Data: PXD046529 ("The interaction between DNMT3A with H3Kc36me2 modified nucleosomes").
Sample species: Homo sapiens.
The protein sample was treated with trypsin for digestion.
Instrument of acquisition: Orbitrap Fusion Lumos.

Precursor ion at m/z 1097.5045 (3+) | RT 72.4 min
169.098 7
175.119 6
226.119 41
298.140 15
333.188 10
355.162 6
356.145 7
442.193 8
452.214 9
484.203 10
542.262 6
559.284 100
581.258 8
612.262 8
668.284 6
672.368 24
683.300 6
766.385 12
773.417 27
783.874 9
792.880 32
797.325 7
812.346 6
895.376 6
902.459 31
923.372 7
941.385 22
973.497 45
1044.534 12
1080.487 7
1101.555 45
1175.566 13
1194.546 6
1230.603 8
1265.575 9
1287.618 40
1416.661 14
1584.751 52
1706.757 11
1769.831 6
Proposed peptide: SEPQPEEGSPAGGQK[Acetyl]GGAPAEGEGAAETLPEASR 90%
Modifications: acetylation on K15; Error: -1.6 ppm; Explained intensity: 91%; Backbone bonds with an ion: 18 of 33; Protein match: DNA (cytosine-5)-methyltransferase 3A (DNMT3A, Q9Y6K1); Position in protein: 97-130; Organism: Homo sapiens; Observed mass: 3289.492 Da; Residues whose order the peaks leave open: S1-Q4, P5-E6, G8-S9, P10-K15, G16-A18, P19-A20, P30-E31, A32-S33
Annotation: internal PA = 169.10, y_1+ = 175.12, internal PQ = 226.12, internal PAE = 298.14, y_3+ = 333.19, internal EPQ = 355.16, internal PEE = 356.15, b_4+ = 442.19, internal EPQP = 452.21, internal QPEE = 484.20, y_5-NH3+ = 542.26, y_5+ = 559.28, internal PQPEE = 581.26, b_6+ = 668.28, y_6+ = 672.37, y_7+ = 773.42, y_16-H2O++ = 783.87, y_16++ = 792.88, b_7+ = 797.33, y_8+ = 902.46, b_9-H2O+ = 923.37, b_9+ = 941.39, y_9+ = 973.50, y_10+ = 1044.53, y_11+ = 1101.56, y_25++ = 1175.57, y_12+ = 1230.60, y_13+ = 1287.62, y_14+ = 1416.66, y_16+ = 1584.75, b_18+ = 1706.76, y_19+ = 1769.83